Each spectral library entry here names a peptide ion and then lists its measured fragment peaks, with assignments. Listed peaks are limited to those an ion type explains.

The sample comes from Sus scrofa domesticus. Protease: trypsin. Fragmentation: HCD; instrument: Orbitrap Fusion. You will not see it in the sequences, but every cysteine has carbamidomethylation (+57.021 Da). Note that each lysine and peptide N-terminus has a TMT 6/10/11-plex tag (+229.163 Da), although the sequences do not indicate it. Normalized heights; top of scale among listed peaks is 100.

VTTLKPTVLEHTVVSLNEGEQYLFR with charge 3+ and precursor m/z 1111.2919
110.071	32	imm. H
120.081	7	imm. F
175.119	17	y1
230.170	100	cleaved tag
301.244	16	a1
329.239	15	b1
430.287	8	b2
501.343	17	b5++
531.335	11	b3
600.394	17	b7++
644.419	8	b4
649.927	22	b8++
706.471	22	b9++
726.394	8	y5
770.990	46	b10++
839.520	22	b11++
840.021	25	b11++ isotope
881.039	24	b12-H2O++
890.044	20	b12++
912.458	11	y7
930.574	9	b13-H2O++
939.582	14	b13++
989.113	10	b14++
1001.677	12	b5
1023.624	8	b15-H2O++
1105.298	8	p-H2O+++
1355.656	8	y11
1356.663	9	y11 isotope
1454.732	8	y12
1455.727	8	y12 isotope
Posterior probability: 0.99

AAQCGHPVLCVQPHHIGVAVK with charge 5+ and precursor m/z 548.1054
110.071	46	imm. H
230.170	100	cleaved tag
376.276	40	y1
427.711	11	b6++
475.344	16	y2
476.236	4	b7++
525.771	10	b8++
546.381	11	y3
582.314	8	b9++
662.330	6	b10++
717.355	8	b5
775.893	5	b12++
854.414	8	b6
Posterior probability: 0.99